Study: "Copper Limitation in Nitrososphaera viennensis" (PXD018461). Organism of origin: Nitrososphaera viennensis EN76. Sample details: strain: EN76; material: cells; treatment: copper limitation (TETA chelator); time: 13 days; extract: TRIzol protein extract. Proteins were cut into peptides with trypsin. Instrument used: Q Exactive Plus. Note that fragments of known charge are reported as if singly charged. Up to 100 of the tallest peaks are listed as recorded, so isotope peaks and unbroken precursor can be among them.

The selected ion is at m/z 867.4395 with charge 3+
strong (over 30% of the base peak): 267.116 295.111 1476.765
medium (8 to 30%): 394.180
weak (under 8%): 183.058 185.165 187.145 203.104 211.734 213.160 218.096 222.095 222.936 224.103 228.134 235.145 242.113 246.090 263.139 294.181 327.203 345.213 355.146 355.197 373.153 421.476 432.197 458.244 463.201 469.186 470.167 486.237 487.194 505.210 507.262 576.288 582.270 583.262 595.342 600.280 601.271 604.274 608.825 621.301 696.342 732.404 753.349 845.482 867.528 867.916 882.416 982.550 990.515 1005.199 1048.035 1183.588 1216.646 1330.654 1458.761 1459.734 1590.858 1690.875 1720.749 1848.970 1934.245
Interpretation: MYVINMGTTIPYSFHLHSTIFK
Estimated confidence: 90%
Close rivals: none
Modified residues: none
Molecular formula: C122H182N28O31S2
Theoretical neutral mass: 2599.2967 Da
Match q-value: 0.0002
Protein match: Copper-containing nitrite reductase (aniA, A0A060HSA2)
Protein positions: 240-261
Measured neutral mass: 2599.297 Da
Stretches of unproven order: M1-Y2, G7-I10, P11-Y12, S13-F14, S18-I20, F21-K22
Ion assignments:
m/z 185.165: int. VI-CO
m/z 203.104: int. TT
m/z 213.160: int. VI
m/z 218.096: int. NM-CO
m/z 228.134: int. IN
m/z 235.145: int. YV-CO
m/z 246.090: int. NM
m/z 263.139: int. YV
m/z 267.116: a2
m/z 294.181: y2
m/z 295.111: b2
m/z 327.203: int. VIN
m/z 394.180: b3
m/z 458.244: int. VINM
m/z 507.262: b4
m/z 595.342: y5
m/z 604.274: b5-NH3
m/z 608.825: y10++
m/z 621.301: b5
m/z 732.404: y6
m/z 845.482: y7
m/z 982.550: y8
m/z 990.515: y17++
m/z 1216.646: y10
m/z 1458.761: y12-H2O
m/z 1459.734: y12-NH3
m/z 1476.765: y12
m/z 1848.970: y16